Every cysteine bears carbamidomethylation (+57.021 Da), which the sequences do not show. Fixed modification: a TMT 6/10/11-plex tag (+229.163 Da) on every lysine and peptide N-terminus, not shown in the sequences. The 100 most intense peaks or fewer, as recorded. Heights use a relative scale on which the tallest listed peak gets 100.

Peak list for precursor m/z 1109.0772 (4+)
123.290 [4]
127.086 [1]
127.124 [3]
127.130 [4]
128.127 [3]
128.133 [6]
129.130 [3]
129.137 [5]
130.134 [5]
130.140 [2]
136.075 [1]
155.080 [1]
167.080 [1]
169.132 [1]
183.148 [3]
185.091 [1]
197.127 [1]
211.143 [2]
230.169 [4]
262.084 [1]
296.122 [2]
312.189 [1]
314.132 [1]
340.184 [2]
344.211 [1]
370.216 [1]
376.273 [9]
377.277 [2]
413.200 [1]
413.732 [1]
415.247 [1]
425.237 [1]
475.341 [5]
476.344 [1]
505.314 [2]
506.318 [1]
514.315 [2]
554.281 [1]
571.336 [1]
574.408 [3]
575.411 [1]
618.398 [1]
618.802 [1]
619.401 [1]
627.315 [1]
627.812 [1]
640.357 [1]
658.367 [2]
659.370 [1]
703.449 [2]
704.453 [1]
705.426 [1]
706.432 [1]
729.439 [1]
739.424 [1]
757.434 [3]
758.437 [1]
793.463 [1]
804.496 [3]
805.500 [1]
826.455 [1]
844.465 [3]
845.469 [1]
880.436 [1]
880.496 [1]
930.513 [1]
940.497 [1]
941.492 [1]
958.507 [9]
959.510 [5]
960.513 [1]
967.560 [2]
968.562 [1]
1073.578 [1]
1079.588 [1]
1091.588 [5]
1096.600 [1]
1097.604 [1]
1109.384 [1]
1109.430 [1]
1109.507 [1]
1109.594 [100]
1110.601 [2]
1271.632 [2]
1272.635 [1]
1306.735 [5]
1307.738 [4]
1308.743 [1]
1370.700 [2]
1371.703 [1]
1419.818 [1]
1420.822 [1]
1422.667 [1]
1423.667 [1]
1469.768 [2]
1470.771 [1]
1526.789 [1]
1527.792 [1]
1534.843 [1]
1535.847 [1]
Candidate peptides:
* NAVGSVSNPSEVVGPITCIDSYGGPVIDLPLEYTEVVK	99%
Modifications: only the fixed ones | Formula: C192[13C]8H320N44[15N]2O64S | Theoretical neutral mass: 4432.3129 Da | Cleavages seen: 22 of 37 | Measured neutral mass: 4432.280 Da | Residues the ladder does not order: P9-E11, P15-I27, P30-L31
Fragment matches: 958.51: b8; 376.27: y1; 128.13: reporter; 130.13: reporter; 1306.74: y9; 959.51: b8 isotope; 129.14: reporter; 475.34: y2; 127.13: reporter; 1307.74: y9 isotope; 230.17: whole tag; 757.43: b6; 844.47: b7; 129.13: reporter; 183.15: int(PI-CO); 128.13: reporter; 804.50: y5; 574.41: y3; 127.12: reporter; 658.37: b5; 377.28: y1 isotope; 130.14: reporter; 296.12: int(PSE-H2O); 967.56: y6; 514.32: b3; 1271.63: b11; 703.45: y4; 340.18: int(PLE); 1370.70: b12; 211.14: int(PI); 1469.77: b13; 1272.64: b11 isotope; 169.13: int(PV-CO); 167.08: int(PS-H2O); 425.24: int(PVID); 940.50: b8-H2O; 1371.70: b12 isotope; 1470.77: b13 isotope; 1308.74: y9 2nd isotope; 314.13: int(PSE); 758.44: b6 isotope; 1096.60: y7; 845.47: b7 isotope; 968.56: y6 isotope; 941.49: b8-H2O isotope; 415.25: b2; 826.46: b7-H2O; 1534.84: y11; 805.50: y5 isotope; 155.08: int(GP); 1535.85: y11 isotope; 476.34: y2 isotope; 571.34: b4; 1526.79: b14; 960.51: b8 2nd isotope; 136.08: imm. Y; 413.20: int(PSEV); 739.42: b6-H2O; 640.36: b5-H2O; 262.08: int(TC); 659.37: b5 isotope; 197.13: int(PV); 704.45: y4 isotope; 575.41: y3 isotope; 930.51: a8; 1097.60: y7 isotope; 127.09: int(GP-CO); 1527.79: b14 isotope; 1419.82: y10; 312.19: int(PIT); 185.09: int(PS); 1420.82: y10 isotope; 729.44: a6; 344.21: b1

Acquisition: Digestion was done with trypsin. The data were collected using HCD fragmentation.